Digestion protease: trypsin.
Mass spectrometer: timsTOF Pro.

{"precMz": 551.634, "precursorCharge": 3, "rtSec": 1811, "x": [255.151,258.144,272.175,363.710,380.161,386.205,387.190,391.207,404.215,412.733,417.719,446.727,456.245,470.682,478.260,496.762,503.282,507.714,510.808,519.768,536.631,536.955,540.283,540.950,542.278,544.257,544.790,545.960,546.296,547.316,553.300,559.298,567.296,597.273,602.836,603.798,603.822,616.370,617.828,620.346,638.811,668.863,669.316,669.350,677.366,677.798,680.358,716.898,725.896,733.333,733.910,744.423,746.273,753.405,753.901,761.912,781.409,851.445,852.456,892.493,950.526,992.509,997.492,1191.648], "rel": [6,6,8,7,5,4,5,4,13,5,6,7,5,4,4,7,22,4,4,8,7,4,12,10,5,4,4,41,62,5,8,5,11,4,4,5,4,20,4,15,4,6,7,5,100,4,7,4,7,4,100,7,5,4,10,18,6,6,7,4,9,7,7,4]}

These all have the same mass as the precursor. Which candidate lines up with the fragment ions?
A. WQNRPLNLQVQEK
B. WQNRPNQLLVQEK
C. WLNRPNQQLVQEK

WLNRPNQQLVQEK (C).

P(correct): 0.99
Marked peaks: 258.144 (y2-H2O) | 272.175 (a2) | 363.710 (y6-H2O(2+)) | 386.205 (y3-H2O) | 387.190 (y3-NH3) | 391.207 (b6(2+)) | 404.215 (y3) | 446.727 (b7-NH3(2+)) | 503.282 (y4) | 545.960 (precursor-NH3(3+)) | 546.296 (precursor-NH3(3+) iso1) | 567.296 (b9-NH3(2+)) | 616.370 (y5) | 620.346 (y10(2+)) | 668.863 (y11-NH3(2+)) | 677.366 (y11(2+)) | 680.358 (b11-H2O(2+)) | 733.910 (y12(2+)) | 744.423 (y6) | 753.901 (b12(2+)) | 781.409 (b6)